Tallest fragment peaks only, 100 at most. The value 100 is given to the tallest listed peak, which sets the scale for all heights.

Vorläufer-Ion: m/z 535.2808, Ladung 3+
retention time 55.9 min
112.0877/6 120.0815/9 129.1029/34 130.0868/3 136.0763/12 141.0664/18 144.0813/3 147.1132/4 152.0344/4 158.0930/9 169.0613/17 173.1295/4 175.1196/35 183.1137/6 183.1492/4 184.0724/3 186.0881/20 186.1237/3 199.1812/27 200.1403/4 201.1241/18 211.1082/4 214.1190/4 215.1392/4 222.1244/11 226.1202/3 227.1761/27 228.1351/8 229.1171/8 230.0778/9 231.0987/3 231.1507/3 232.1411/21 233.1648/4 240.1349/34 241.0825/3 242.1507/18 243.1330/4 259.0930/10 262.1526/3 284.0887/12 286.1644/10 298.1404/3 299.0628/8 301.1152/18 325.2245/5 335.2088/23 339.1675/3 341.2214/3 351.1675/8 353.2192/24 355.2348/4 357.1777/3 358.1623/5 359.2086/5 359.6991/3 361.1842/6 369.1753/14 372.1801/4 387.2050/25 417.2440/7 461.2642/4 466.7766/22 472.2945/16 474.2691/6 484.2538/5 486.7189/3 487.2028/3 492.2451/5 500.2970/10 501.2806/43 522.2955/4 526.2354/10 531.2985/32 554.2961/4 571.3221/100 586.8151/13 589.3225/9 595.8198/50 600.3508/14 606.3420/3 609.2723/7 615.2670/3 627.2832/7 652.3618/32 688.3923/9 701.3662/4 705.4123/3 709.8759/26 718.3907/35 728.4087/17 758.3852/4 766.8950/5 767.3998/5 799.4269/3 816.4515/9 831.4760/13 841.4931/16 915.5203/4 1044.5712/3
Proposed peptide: ANDLEEVQVQFRR - 99%
PTMs: none
Theoretical neutral mass: 1602.8114 Da
Mass error: +5.7 ppm
Share of listed intensity explained: 33%
Cleavages seen: 9 of 12
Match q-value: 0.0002
Source protein: Small soluble cyt c (naxL, Q1Q7P4)
Residues: 103-115
Taxon: Kuenenia stuttgartiensis
Marked peaks: 112.0877 = Imm-R-NH3, 120.0815 = Imm-F, 158.0930 = a2, 169.0613 = b2-NH3, 175.1196 = y1, 186.0881 = b2, 284.0887 = b3-NH3, 301.1152 = b3, 339.1675 = int(EVQ-H2O), 357.1777 = int(EVQ), 358.1623 = int(DLE), 372.1801 = int(LEE), 417.2440 = y6++, 461.2642 = y3-NH3, 466.7766 = y7++, 487.2028 = int(DLEE), 522.2955 = y8-H2O++, 531.2985 = y8++, 586.8151 = y9-H2O++, 589.3225 = y4-NH3, 595.8198 = y9++, 652.3618 = y10++, 688.3923 = y5-NH3, 701.3662 = y11-NH3++, 705.4123 = y5, 709.8759 = y11++, 758.3852 = y12-NH3++, 766.8950 = y12++, 767.3998 = y12++ isotope, 816.4515 = y6-NH3, 915.5203 = y7-NH3, 1044.5712 = y8-NH3

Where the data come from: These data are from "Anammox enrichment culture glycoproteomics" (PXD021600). Organisms in this study: Candidatus Kuenenia stuttgartensis and Candidatus Brocadia sapporoensis. Bead-beating lysis, TCA precipitation, reduction/alkylation, trypsin digestion, HLB desalting, optional ZIC glycopeptide enrichment or in-gel digestion; nanoLC C18 on Q Exactive Plus, DDA top10 (MS2 17K or 140K resolution). Proteolysis: trypsin. Fragmentation = HCD.